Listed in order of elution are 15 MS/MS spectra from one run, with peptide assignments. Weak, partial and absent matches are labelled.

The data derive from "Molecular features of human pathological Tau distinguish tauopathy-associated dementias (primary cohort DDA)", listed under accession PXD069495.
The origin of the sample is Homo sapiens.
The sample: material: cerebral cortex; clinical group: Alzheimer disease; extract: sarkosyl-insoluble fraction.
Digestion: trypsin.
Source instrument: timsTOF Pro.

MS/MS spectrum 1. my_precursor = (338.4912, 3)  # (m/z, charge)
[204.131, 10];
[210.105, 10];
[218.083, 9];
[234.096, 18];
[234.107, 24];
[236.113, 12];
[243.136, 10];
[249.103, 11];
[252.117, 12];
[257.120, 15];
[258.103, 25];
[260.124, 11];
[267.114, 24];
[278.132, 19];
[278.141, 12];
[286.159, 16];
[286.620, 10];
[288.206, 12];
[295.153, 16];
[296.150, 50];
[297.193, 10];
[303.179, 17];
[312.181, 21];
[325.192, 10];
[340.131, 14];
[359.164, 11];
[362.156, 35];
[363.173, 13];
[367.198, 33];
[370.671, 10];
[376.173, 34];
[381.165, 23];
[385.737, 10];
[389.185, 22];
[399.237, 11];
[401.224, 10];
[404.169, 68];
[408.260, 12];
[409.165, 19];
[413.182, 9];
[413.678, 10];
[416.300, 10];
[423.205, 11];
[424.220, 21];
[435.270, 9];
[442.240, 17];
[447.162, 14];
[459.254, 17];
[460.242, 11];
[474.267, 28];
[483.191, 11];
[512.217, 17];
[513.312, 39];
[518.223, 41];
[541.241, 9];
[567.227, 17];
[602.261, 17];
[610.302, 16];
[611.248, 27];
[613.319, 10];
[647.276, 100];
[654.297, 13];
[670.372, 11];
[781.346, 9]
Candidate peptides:
- [Acetyl]-SHHWGYGK | 99%
Backbone bonds with an ion: 4 of 7; Neutral mass: 1012.452 Da
Matched peaks: 367.198 is y3, 424.220 is y4, 610.302 is y5, 267.114 is b2, 404.169 is b3, 647.276 is b5, 286.620 is b4-H2O^2, 376.173 is a3

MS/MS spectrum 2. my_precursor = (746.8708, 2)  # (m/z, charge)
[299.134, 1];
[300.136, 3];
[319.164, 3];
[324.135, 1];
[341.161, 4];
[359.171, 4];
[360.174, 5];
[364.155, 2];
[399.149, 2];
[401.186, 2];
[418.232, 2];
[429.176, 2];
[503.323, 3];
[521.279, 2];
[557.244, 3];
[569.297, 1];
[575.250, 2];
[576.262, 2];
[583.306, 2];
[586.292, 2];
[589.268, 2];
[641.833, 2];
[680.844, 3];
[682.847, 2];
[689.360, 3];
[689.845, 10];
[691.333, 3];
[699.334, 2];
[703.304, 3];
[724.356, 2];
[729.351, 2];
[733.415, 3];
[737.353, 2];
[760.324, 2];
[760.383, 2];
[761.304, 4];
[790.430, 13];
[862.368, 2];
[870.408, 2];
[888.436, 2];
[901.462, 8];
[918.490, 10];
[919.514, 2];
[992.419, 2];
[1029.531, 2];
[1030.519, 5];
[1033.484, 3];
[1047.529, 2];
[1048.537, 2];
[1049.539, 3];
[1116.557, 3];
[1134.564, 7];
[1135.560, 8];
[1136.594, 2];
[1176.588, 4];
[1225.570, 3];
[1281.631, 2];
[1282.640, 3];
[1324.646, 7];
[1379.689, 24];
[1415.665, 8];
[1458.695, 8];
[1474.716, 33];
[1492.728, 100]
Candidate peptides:
- NPFSEQGTEEVKK | 99%
Backbone bonds with an ion: 8 of 12; Neutral mass: 1491.727 Da
Matched peaks: 503.323 is y4, 733.415 is y6, 790.430 is y7, 918.490 is y8, 1047.529 is y9, 1134.564 is y10, 1281.631 is y11, 689.845 is y12^2, 359.171 is b3, 575.250 is b5, 703.304 is b6, 760.324 is b7, 901.462 is y8-NH3, 1116.557 is y10-H2O, 680.844 is y12-H2O^2, 341.161 is b3-H2O, 429.176 is b4-NH3, 1492.728 is precursor, 1135.560 is y10+i, 1282.640 is y11+i

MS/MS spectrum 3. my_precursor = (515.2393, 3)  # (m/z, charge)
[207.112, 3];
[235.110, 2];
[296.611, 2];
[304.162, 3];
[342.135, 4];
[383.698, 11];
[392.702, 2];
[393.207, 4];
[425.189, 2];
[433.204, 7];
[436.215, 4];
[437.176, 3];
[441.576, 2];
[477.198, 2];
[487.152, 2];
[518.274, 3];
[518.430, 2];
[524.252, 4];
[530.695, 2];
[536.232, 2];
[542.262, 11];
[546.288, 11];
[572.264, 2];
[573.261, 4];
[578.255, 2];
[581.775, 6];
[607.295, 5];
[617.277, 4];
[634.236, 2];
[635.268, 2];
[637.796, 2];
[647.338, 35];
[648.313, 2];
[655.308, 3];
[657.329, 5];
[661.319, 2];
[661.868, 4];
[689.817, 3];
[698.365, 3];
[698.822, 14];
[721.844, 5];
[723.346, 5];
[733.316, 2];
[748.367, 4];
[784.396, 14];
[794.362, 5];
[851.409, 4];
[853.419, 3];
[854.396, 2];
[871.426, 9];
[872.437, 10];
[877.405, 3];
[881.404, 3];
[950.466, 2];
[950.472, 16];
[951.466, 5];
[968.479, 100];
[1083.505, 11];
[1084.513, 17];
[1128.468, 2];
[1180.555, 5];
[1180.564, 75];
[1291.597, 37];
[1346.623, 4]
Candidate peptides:
- FSEPDPSHTLEER | 99%
Backbone bonds with an ion: 11 of 12; Neutral mass: 1542.696 Da
Matched peaks: 304.162 is y2, 433.204 is y3, 546.288 is y4, 647.338 is y5, 784.396 is y6, 392.702 is y6^2, 871.426 is y7, 436.215 is y7^2, 968.479 is y8, 1083.505 is y9, 542.262 is y9^2, 1180.555 is y10, 655.308 is y11^2, 698.822 is y12^2, 235.110 is b2, 383.698 is y6-H2O^2, 853.419 is y7-H2O, 854.396 is y7-NH3, 950.472 is y8-H2O, 951.466 is y8-NH3, 581.775 is y10-H2O^2, 1291.597 is y11-H2O, 689.817 is y12-H2O^2, 207.112 is a2, 437.176 is int(DPSH), 872.437 is y7+i

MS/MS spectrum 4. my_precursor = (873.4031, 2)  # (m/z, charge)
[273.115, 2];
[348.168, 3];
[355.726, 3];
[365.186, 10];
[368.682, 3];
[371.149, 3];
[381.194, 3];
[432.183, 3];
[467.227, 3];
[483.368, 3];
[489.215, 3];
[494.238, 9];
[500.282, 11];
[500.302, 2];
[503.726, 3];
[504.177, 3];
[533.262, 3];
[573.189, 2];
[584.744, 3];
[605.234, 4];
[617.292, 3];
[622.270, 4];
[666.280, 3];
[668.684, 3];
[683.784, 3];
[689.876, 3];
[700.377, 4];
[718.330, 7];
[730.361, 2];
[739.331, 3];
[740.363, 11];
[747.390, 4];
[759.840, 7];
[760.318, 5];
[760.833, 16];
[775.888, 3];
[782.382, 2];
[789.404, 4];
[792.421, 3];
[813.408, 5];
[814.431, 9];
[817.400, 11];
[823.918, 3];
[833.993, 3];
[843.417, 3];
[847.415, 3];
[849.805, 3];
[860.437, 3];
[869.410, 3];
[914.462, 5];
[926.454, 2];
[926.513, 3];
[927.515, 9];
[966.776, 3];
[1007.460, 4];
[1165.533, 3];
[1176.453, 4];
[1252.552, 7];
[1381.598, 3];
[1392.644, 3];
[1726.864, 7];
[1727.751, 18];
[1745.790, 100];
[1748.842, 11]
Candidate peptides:
- NIHESC[Propionamide]MSQIGWNR | 90%
Backbone bonds with an ion: 5 of 13; Neutral mass: 1744.792 Da
Matched peaks: 860.437 is y7, 1165.533 is y9, 1252.552 is y10, 1381.598 is y11, 759.840 is y12^2, 365.186 is b3, 494.238 is b4, 843.417 is y7-NH3, 348.168 is b3-NH3, 1745.790 is precursor

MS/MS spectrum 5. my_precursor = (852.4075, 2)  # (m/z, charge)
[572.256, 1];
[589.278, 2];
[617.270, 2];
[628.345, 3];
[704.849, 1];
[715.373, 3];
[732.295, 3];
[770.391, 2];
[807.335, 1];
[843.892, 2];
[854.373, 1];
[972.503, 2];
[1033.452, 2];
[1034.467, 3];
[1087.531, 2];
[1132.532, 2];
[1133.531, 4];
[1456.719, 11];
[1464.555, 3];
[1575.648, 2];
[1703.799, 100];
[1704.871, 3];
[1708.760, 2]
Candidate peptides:
- [Gln->pyro-Glu]-QPSPSHDGSLSPLQDR | 90%
Backbone bonds with an ion: 5 of 15; Neutral mass: 1702.800 Da
Matched peaks: 628.345 is y5, 715.373 is y6, 972.503 is y9, 1087.531 is y10, 704.849 is y13^2, 617.270 is b6, 732.295 is b7, 843.892 is precursor-NH3^2, 1703.799 is precursor

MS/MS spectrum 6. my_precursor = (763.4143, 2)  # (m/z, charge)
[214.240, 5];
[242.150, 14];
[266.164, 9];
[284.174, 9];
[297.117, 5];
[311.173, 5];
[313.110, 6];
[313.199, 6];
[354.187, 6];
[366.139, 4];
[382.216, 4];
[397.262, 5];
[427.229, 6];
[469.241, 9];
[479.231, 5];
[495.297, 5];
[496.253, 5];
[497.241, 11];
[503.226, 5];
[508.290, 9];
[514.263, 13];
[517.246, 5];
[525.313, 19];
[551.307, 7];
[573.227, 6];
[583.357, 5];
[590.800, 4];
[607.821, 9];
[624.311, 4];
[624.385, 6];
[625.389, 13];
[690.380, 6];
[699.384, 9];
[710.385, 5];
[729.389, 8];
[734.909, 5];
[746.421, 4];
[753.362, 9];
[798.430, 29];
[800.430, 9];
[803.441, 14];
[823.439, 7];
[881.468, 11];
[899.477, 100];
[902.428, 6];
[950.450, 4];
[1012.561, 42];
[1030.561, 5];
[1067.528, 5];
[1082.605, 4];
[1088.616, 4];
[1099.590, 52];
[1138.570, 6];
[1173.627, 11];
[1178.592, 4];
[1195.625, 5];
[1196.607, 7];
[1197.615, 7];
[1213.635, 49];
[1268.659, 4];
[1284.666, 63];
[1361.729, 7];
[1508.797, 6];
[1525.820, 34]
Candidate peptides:
- GAIANSLTC[Propionamide]VQLHK | 99%
Backbone bonds with an ion: 12 of 13; Neutral mass: 1524.814 Da
Matched peaks: 284.174 is y2, 397.262 is y3, 525.313 is y4, 624.385 is y5, 798.430 is y6, 899.477 is y7, 1012.561 is y8, 1099.590 is y9, 1213.635 is y10, 1284.666 is y11, 699.384 is y12^2, 734.909 is y13^2, 242.150 is b3, 427.229 is b5, 514.263 is b6, 902.428 is b9, 266.164 is y2-H2O, 508.290 is y4-NH3, 881.468 is y7-H2O, 1195.625 is y10-H2O, 1196.607 is y10-NH3, 690.380 is y12-H2O^2, 496.253 is b6-H2O, 497.241 is b6-NH3, 710.385 is b8-H2O, 1525.820 is precursor, 503.226 is int(TC[Propionamide]VQ), 1197.615 is y10-NH3+i

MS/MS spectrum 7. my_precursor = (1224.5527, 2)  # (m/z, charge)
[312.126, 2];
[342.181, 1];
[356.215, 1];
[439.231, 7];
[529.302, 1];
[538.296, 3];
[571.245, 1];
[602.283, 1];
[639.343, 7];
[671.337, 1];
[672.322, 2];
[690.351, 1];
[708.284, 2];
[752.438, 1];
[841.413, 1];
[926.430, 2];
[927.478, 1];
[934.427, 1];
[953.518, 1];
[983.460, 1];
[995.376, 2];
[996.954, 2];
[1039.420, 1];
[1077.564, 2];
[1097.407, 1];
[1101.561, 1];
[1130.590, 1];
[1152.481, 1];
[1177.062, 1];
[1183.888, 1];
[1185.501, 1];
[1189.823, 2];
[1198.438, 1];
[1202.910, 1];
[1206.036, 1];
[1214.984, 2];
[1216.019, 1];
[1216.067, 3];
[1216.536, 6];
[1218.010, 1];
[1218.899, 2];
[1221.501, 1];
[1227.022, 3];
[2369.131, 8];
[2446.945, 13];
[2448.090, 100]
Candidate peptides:
- LIEAEDNM[Oxidation]NC[Propionamide]QM[Oxidation]SNITVTYR | 90%
Backbone bonds with an ion: 7 of 19; Neutral mass: 2447.091 Da
Matched peaks: 439.231 is y3, 538.296 is y4, 639.343 is y5, 752.438 is y6, 953.518 is y8, 356.215 is b3, 671.337 is b6, 1216.019 is precursor-NH3^2, 2448.090 is precursor

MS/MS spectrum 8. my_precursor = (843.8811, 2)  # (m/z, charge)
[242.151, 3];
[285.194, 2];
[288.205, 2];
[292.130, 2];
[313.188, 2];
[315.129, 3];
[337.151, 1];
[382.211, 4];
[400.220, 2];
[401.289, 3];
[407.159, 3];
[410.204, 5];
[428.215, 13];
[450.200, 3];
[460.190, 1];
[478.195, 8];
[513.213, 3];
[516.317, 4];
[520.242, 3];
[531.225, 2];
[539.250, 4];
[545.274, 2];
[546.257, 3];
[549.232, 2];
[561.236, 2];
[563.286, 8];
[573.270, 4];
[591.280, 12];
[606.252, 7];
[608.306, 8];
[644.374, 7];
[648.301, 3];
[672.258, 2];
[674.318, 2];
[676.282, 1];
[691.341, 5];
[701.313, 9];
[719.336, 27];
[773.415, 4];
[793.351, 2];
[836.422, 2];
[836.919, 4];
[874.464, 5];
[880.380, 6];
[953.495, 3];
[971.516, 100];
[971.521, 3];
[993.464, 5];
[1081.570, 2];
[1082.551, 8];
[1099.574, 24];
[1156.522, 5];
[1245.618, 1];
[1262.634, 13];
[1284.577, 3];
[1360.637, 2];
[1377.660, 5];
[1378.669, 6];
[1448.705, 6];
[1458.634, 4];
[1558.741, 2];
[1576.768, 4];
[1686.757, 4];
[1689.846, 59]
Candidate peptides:
- EVC[Propionamide]GAYLSTDWSER | 90%
Backbone bonds with an ion: 7 of 13; Neutral mass: 1685.748 Da
Matched peaks: 793.351 is y6, 880.380 is y7, 993.464 is y8, 1156.522 is y9, 1284.577 is y11, 1458.634 is y12, 460.190 is b4, 531.225 is b5, 513.213 is b5-H2O, 676.282 is b6-H2O

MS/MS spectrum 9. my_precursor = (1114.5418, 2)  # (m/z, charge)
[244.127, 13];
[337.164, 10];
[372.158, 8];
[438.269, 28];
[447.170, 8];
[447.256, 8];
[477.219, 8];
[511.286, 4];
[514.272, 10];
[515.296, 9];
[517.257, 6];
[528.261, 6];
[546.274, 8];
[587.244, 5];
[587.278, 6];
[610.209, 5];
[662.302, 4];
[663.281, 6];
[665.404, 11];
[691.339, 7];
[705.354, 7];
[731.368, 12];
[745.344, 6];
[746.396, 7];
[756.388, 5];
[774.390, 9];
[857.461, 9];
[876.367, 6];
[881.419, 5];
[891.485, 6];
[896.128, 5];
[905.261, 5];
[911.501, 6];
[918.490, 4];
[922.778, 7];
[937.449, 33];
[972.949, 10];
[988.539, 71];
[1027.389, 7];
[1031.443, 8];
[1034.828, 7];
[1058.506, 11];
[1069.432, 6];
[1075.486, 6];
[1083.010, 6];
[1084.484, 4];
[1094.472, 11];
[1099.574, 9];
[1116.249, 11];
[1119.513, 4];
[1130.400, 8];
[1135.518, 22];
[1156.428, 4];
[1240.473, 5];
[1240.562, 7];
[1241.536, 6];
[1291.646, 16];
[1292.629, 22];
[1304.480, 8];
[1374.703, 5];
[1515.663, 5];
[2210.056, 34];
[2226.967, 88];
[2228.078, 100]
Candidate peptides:
- TLTETDLYC[Propionamide]EPPEVQPPPK | 90%
Backbone bonds with an ion: 7 of 18; Neutral mass: 2227.069 Da
Matched peaks: 438.269 is y4, 665.404 is y6, 891.485 is y8, 988.539 is y9, 1291.646 is y11, 546.274 is b5, 774.390 is b7, 937.449 is b8, 1240.562 is b10, 1099.574 is y10-H2O, 528.261 is b5-H2O, 756.388 is b7-H2O, 746.396 is a7, 2228.078 is precursor, 447.170 is int(TETD)

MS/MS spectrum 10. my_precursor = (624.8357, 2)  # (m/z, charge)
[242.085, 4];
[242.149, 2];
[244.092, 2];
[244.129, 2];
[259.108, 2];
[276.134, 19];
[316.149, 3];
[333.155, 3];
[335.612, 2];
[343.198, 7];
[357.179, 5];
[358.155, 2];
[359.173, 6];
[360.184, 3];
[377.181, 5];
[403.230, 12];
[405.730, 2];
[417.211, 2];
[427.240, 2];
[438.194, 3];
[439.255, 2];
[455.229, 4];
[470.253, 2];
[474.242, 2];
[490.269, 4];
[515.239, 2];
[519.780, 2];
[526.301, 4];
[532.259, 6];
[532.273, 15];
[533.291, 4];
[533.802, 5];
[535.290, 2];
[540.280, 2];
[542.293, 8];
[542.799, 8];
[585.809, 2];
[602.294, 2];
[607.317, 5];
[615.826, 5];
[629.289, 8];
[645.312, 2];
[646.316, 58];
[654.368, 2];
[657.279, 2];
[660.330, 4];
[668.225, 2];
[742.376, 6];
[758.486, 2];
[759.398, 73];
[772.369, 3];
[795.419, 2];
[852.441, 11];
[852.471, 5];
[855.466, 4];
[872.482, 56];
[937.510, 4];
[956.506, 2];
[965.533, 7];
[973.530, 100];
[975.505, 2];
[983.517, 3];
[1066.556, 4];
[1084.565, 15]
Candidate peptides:
- FQTLLNELDR | 99%
Backbone bonds with an ion: 6 of 9; Neutral mass: 1247.657 Da
Matched peaks: 403.230 is y3, 532.273 is y4, 646.316 is y5, 759.398 is y6, 872.482 is y7, 973.530 is y8, 276.134 is b2, 377.181 is b3, 490.269 is b4, 629.289 is y5-NH3, 742.376 is y6-NH3, 956.506 is y8-NH3, 1084.565 is y9-NH3, 542.293 is y9-H2O^2, 259.108 is b2-NH3, 359.173 is b3-H2O, 615.826 is precursor-H2O^2, 244.092 is int(NE), 343.198 is int(QTL), 357.179 is int(LNE), 542.799 is y9-H2O^2+i

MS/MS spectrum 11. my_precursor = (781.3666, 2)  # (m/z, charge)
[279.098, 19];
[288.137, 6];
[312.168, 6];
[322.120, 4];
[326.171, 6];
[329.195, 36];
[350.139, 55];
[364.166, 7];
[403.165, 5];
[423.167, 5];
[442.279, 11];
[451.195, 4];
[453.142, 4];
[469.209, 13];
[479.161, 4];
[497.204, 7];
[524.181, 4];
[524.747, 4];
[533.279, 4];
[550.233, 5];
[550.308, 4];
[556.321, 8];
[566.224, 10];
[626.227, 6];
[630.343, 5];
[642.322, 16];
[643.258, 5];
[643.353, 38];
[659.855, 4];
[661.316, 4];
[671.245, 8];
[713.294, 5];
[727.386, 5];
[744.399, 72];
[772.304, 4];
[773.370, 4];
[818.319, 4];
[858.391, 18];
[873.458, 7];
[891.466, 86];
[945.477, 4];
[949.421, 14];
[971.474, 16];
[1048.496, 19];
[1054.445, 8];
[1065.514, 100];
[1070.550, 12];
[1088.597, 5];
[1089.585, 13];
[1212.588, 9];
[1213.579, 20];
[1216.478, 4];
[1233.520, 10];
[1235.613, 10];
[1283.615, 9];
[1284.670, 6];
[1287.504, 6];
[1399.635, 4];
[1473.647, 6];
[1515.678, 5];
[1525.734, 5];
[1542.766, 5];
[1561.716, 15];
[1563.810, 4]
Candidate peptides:
- YDAFC[Propionamide]FTSNLPGR | 99%
Backbone bonds with an ion: 9 of 12; Neutral mass: 1560.719 Da
Matched peaks: 329.195 is y3, 442.279 is y4, 556.321 is y5, 643.353 is y6, 744.399 is y7, 891.466 is y8, 1065.514 is y9, 1212.588 is y10, 1283.615 is y11, 642.322 is y11^2, 279.098 is b2, 350.139 is b3, 497.204 is b4, 671.245 is b5, 818.319 is b6, 1233.520 is b10, 312.168 is y3-NH3, 727.386 is y7-NH3, 873.458 is y8-H2O, 1048.496 is y9-NH3, 524.747 is y9-NH3^2, 469.209 is a4, 643.258 is a5, 1561.716 is precursor, 322.120 is int(FC[Propionamide]), 423.167 is int(C[Propionamide]FT)

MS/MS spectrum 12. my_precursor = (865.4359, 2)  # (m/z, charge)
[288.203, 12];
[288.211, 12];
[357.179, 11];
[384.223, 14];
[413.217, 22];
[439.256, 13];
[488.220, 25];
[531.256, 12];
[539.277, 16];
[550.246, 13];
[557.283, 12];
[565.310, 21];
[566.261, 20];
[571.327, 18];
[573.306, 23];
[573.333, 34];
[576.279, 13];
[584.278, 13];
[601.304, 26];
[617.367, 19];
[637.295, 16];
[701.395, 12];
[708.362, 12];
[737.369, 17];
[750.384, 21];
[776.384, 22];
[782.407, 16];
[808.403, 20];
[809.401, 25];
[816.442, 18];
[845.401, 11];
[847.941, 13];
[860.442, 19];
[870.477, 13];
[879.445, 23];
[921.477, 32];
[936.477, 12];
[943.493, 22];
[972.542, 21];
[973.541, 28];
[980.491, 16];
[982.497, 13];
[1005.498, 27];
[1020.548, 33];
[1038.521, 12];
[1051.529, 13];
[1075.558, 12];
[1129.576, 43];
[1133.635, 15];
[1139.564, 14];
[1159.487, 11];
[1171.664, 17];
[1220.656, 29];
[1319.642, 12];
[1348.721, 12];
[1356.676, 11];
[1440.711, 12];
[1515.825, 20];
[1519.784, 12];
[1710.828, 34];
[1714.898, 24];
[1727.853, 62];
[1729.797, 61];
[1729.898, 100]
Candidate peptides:
- IMENIWQNQGLDLR | 90%
Backbone bonds with an ion: 6 of 13; Neutral mass: 1728.857 Da
Matched peaks: 288.203 is y2, 573.333 is y5, 701.395 is y6, 943.493 is y8, 1129.576 is y9, 488.220 is b4, 601.304 is b5, 584.278 is b5-NH3, 573.306 is a5

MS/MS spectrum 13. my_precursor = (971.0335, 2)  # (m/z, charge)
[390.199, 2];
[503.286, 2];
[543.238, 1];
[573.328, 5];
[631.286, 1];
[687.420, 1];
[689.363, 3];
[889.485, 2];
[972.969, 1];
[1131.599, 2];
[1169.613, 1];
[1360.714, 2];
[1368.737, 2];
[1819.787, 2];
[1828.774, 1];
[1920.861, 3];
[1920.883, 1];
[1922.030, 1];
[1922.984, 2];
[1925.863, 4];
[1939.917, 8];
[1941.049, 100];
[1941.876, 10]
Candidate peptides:
- C[Propionamide]RPDQLTGLSLLPLSEK | 60%
- another sequence or form | 40%
Neutral mass: 1940.052 Da
Matched peaks: 573.328 is y5, 543.238 is b4, 1368.737 is b12, 1941.049 is precursor

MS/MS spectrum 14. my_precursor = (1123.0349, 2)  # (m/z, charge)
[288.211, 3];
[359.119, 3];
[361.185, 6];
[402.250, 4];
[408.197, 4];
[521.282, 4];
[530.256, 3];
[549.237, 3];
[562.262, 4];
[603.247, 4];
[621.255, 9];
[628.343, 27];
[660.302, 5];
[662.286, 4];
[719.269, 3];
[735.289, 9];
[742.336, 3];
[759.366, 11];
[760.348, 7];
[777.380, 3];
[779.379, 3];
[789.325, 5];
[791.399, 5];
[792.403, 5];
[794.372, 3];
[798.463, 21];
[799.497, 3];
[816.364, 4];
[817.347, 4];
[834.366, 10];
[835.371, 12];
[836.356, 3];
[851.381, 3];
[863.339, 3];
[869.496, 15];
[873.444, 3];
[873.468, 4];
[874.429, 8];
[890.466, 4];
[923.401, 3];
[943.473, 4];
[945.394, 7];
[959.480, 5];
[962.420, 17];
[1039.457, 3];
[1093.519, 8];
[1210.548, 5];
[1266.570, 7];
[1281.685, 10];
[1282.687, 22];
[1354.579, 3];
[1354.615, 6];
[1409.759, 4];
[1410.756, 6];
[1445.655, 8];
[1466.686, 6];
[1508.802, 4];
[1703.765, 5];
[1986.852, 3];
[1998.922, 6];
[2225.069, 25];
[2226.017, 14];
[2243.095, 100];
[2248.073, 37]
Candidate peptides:
- LMYIC[Propionamide]TDQLGLEQDFEQK | 90%
Backbone bonds with an ion: 6 of 17; Neutral mass: 2244.055 Da
Matched peaks: 794.372 is y6, 923.401 is y7, 1093.519 is y9, 408.197 is b3, 521.282 is b4, 1039.457 is b8
Likely interfering peptide: AVDDGYNVQPDTVAPIWNLR (2+, m/z 1122.04): 402.250 is y3, 621.255 is b6, 798.463 is y6, 834.366 is b8, 869.496 is y7, 962.420 is b9, 1409.759 is y12, 1445.655 is b14

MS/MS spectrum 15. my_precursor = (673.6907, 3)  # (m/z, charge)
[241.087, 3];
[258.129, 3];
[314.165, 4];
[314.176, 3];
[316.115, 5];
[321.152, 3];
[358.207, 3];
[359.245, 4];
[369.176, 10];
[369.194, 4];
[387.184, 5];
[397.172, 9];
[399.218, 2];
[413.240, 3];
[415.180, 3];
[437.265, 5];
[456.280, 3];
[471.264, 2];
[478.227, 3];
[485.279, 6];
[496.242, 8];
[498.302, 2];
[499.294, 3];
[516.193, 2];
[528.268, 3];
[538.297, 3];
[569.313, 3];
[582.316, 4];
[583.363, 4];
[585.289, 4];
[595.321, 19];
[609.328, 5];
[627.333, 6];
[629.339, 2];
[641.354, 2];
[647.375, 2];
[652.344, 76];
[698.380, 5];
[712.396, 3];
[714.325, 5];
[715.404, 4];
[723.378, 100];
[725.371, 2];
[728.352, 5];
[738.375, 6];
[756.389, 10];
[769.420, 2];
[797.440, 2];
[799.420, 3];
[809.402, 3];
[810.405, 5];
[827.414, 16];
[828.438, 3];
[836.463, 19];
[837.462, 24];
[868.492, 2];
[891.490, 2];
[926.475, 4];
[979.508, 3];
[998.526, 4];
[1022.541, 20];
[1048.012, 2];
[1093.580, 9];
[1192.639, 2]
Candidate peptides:
- EEGVVLEAVAWLAGGTVYR | 99%
Backbone bonds with an ion: 12 of 18; Neutral mass: 2018.050 Da
Matched peaks: 538.297 is y4, 595.321 is y5, 652.344 is y6, 723.378 is y7, 836.463 is y8, 1022.541 is y9, 1093.580 is y10, 1192.639 is y11, 316.115 is b3, 415.180 is b4, 627.333 is b6, 756.389 is b7, 827.414 is b8, 926.475 is b9, 321.152 is y2-NH3, 397.172 is b4-H2O, 496.242 is b5-H2O, 609.328 is b6-H2O, 738.375 is b7-H2O, 809.402 is b8-H2O, 979.508 is b10-H2O, 387.184 is a4, 799.420 is a8, 413.240 is int(VLEA)